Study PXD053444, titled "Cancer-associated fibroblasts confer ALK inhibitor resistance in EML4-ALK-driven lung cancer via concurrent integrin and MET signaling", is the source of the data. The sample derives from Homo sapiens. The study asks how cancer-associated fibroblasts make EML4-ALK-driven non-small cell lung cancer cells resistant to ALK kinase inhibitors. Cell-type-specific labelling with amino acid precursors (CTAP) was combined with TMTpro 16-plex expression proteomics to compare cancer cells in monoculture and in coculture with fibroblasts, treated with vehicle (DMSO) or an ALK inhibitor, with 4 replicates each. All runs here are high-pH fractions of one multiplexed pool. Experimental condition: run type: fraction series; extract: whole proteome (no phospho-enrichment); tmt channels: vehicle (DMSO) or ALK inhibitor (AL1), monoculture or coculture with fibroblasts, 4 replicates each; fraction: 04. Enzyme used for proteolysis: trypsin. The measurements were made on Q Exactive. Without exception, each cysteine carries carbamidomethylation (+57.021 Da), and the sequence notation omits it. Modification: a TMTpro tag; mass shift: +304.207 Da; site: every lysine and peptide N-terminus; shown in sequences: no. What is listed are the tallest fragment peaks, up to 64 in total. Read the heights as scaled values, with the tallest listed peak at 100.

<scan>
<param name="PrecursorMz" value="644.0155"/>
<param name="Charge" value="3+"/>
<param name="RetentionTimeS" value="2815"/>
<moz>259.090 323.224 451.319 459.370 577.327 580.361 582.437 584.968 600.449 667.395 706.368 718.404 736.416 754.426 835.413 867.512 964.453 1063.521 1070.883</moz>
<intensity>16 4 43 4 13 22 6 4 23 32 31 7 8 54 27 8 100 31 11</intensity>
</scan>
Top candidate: NSAEEEVLSSEK
Confidence in the match: confident, 99%
Not ruled out: n/a
PTMs: only the fixed ones; Elemental formula: C69[13C]14H138N16[15N]4O31; Mass error: +3.0 ppm; Explained intensity: 87%; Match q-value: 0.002; From protein: PHD finger protein 14 (PHF14, O94880); Residues: 83-94; Protein's organism: Homo sapiens; Measured neutral mass: 1929.025 Da; Residues the ladder does not order: N1-A3
Ion assignments:
259.090: EE internal
451.319: y1
577.327: b3
580.361: y2
667.395: y3
706.368: b4
736.416: y4-H2O
754.426: y4
835.413: b5
867.512: y5
964.453: b6
1063.521: b7